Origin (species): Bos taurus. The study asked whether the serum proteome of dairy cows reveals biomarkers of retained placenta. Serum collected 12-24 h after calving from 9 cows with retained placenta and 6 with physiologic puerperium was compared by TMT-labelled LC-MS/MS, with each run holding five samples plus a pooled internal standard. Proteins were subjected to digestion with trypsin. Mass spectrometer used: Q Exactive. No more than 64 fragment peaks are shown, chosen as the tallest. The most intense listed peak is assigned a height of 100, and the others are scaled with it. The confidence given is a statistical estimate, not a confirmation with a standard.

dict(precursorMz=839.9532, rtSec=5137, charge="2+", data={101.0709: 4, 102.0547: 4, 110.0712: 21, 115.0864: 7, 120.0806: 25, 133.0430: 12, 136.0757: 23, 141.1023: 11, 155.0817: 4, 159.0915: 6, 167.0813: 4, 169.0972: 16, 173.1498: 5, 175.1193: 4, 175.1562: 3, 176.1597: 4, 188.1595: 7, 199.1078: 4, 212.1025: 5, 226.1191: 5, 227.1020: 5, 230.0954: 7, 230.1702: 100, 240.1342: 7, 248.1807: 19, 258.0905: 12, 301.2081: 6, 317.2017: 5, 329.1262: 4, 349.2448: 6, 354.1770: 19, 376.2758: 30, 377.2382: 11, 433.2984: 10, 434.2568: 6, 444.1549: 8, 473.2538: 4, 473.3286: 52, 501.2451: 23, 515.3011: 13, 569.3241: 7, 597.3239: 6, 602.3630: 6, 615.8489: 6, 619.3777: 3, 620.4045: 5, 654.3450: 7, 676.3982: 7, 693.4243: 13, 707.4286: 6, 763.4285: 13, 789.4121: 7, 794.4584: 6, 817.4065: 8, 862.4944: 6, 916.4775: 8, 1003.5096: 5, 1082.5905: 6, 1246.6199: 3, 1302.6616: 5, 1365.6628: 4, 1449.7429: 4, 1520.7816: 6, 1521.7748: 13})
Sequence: [+229.1629]-FGYGYVSGWGK[+229.1629] (prob. 99%)
Chemical formula: C76[13C]8H117N15[15N]2O19
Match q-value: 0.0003
Source protein: Coagulation factor IX (F9, P00741)
Protein positions: 349-359
Neutral mass: 1677.892 Da
Peak labels: y1 (376.2758), y2 (433.2984), y3 (619.3777), y4 (676.3982), y5 (763.4285), y6 (862.4944), y8 (1082.5905), y10 (1302.6616), b1 (377.2382), b2 (434.2568), b3 (597.3239), b4 (654.3450), b5 (817.4065), b6 (916.4775), b7 (1003.5096), b9 (1246.6199), a1 (349.2448), a3 (569.3241), a5 (789.4121), Imm-F (120.0806), Imm-Y (136.0757), Imm-W (159.0915), intact tag (230.1702)